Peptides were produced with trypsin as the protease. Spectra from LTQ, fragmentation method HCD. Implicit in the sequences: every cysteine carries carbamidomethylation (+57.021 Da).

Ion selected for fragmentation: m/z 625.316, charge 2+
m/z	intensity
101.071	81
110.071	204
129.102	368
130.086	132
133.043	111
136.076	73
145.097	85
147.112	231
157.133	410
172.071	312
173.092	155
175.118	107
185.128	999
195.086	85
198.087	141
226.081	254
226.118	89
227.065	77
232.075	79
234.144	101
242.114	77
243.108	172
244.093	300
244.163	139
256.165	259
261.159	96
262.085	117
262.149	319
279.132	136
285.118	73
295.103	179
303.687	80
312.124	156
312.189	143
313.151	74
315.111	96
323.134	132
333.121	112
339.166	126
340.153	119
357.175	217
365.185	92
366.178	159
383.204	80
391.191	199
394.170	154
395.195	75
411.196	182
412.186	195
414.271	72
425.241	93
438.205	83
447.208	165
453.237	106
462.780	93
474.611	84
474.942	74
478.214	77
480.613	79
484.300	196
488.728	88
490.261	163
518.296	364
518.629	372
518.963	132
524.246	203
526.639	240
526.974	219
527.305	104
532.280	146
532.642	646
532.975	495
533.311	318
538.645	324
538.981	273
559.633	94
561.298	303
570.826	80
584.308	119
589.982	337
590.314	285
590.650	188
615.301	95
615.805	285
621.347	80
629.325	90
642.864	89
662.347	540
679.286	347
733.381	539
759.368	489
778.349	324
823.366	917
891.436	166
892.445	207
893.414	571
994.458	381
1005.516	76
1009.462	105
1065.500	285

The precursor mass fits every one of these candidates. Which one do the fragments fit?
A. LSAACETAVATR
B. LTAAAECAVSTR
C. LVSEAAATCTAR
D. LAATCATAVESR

Chosen: D (LAATCATAVESR). Match counts for b and y ions: 1 for A, 4 for B, 2 for C and 13 for D.

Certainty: confident, 99%
Assignments: {"185.128": "b2+", "893.414": "y8+", "662.347": "y6+", "733.381": "y7+", "157.133": "a2+", "994.458": "y9+", "262.149": "y2+", "561.298": "y5+", "1065.500": "y10+", "256.165": "b3+", "524.246": "y10-H2O++", "391.191": "y3+", "447.208": "y8++", "490.261": "y4+", "333.121": "int ATC", "133.043": "C(cam) immonium", "175.118": "y1+", "315.111": "int ATC-H2O", "488.728": "y9-H2O++", "438.205": "y8-H2O++"}
Likely also present: GNASVPAMEM(ox)TK (2+, m/z 626.29): y1+ 147.112, b2+ 172.071, b3+ 243.108, y3+ 395.195, y7+ 823.366, y9+ 1009.462